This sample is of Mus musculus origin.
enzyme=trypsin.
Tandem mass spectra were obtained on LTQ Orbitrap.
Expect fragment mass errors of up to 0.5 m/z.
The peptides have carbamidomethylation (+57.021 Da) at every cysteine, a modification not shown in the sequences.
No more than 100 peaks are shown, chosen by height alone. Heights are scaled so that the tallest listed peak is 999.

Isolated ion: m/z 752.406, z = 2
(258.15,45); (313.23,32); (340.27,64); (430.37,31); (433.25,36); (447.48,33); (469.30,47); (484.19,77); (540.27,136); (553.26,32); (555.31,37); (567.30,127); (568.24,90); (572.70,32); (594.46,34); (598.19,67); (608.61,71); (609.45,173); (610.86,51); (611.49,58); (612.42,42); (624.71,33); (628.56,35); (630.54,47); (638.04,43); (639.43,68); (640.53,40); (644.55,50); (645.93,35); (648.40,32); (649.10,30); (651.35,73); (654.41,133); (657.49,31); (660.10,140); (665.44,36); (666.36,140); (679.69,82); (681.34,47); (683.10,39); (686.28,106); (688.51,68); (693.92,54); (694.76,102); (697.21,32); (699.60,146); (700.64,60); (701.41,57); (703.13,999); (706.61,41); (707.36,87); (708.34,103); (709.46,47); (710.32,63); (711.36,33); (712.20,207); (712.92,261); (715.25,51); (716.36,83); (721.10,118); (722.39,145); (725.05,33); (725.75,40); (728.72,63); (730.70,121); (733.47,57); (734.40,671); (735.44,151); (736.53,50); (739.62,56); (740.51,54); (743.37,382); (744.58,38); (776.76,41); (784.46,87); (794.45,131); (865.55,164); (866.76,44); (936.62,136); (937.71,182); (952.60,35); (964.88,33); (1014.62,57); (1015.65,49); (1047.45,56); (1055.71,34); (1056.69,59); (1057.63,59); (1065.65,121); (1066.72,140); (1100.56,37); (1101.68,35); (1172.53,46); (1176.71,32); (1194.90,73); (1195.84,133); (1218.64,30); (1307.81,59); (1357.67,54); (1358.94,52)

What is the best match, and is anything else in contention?
VPIEEAAKVYQEK
Match confidence: 0.99

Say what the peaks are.
a5 540.27, y4 567.30, b6 639.43, y5-H2O 648.40, y11²⁺ 654.41, y5 666.36, b12²⁺ 679.69, y12²⁺ 703.13, precursor-H2O²⁺ 743.37, y6 794.45, y7 865.55, y8 936.62, b9 937.71, y9 1065.65, b10 1100.56, y10-H2O 1176.71, y11 1307.81, b12 1357.67

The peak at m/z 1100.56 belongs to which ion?
Assignment for m/z 1100.56: b10, i.e. the first 10 residues (VPIEEAAKVY), charge 1+.